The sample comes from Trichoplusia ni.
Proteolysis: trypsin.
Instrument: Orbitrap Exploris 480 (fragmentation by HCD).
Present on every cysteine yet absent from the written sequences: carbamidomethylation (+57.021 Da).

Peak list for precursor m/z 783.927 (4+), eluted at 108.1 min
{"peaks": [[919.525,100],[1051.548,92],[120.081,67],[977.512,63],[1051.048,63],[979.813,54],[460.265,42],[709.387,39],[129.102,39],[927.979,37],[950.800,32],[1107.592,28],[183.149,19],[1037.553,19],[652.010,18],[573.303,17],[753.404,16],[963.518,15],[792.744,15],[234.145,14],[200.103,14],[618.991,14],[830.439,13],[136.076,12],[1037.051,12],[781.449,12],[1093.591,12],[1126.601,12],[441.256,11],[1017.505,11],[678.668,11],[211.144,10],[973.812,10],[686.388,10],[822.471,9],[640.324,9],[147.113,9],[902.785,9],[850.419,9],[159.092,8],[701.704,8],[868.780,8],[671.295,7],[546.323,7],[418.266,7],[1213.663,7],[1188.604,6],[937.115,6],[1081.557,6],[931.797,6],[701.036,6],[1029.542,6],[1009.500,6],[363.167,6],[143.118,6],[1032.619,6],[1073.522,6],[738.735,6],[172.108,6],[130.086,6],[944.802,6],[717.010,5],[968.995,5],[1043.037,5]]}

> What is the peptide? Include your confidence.
1. KCTLHLKPDERISFEVFLPIYQAISK (confidence 0.99)

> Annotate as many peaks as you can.
120.081 imm F; 129.102 y1-H2O; 130.086 y1-NH3; 136.076 imm Y; 147.113 y1; 172.108 int. QA-CO; 183.149 int. LP-CO; 200.103 int. QA; 211.144 int. LP; 234.145 y2; 363.167 int. YQA; 418.266 y4; 441.256 b7^2; 460.265 y8^2; 546.323 y5; 573.303 int. PIYQA; 618.991 b15^3; 640.324 b5; 652.010 b16^3; 686.388 int. PIYQAI; 701.036 b17^3; 709.387 y6; 738.735 b18^3; 753.404 b6; 822.471 y7; 919.525 y8; 927.979 b15^2; 968.995 b16-NH3^2; 977.512 b16^2; 1032.619 y9; 1051.048 b17^2; 1051.548 b17^2+i; 1093.591 b9; 1107.592 b18^2; 1126.601 y19^2